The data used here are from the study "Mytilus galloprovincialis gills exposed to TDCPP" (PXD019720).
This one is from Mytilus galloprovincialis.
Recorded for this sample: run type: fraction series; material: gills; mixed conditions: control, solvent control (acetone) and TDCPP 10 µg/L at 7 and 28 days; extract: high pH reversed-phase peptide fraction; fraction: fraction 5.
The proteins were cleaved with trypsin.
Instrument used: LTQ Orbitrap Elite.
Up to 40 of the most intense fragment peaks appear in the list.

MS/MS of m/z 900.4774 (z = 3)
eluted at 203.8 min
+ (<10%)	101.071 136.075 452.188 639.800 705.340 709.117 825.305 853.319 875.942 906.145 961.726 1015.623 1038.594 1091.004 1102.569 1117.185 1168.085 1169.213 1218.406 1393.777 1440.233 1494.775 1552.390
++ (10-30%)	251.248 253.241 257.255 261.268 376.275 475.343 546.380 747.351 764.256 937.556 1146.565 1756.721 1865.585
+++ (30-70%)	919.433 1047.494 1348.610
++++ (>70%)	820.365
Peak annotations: y1 at 376.28, y2 at 475.34, y3 at 546.38, y6 at 937.56, y7 at 1038.59, b4 at 705.34, b5 at 820.37, b6 at 919.43, b7 at 1047.49, b8 at 1146.57, b10 at 1348.61, imm(Q) at 101.07, imm(Y) at 136.08
First choice: (tmt)-WSSDDVQVSDISLTDYIAVK(tmt)
How sure: very strong
Molecular formula: C115[13C]8H193N25[15N]2O40
Theoretical neutral mass: 2698.4107 Da
Precursor mass error: -0.1 ppm
Share of listed intensity explained: 56%
Bond coverage: 11 of 19
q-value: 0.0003
Observed mass: 2698.410 Da